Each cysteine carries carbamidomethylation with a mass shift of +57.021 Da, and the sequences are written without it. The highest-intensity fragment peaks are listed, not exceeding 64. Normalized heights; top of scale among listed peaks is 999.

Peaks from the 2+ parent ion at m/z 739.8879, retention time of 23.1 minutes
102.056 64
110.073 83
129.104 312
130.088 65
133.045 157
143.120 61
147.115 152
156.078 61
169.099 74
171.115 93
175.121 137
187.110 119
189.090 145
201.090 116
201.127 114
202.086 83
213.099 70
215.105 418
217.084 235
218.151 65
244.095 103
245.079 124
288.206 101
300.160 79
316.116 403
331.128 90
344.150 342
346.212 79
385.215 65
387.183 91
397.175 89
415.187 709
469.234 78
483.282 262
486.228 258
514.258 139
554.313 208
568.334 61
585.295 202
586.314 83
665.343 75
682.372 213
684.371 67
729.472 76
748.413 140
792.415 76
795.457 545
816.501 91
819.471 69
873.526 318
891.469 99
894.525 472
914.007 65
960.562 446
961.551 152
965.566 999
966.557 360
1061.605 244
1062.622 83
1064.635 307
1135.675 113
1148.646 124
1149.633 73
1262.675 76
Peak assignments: 102.056 is Imm-E | 175.121 is y1 | 189.090 is a2 | 217.084 is b2 | 288.206 is y2 | 331.128 is b3 | 729.472 is y6 | 816.501 is y7 | 873.526 is y8 | 960.562 is y9 | 1061.605 is y10 | 1148.646 is y11 | 1262.675 is y12
Candidate: SENSTSGSTQLVLR (99%)
Mods: none
Precursor mass error: +16.2 ppm
Cleavages seen: 9 of 13
Species: Homo sapiens
Specificity: one end was not made by the enzyme

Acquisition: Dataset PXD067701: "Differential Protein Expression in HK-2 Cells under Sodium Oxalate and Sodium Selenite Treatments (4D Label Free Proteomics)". Sample: Homo sapiens. Proteolytic enzyme: trypsin. MS/MS on Q Exactive, fragmentation by HCD.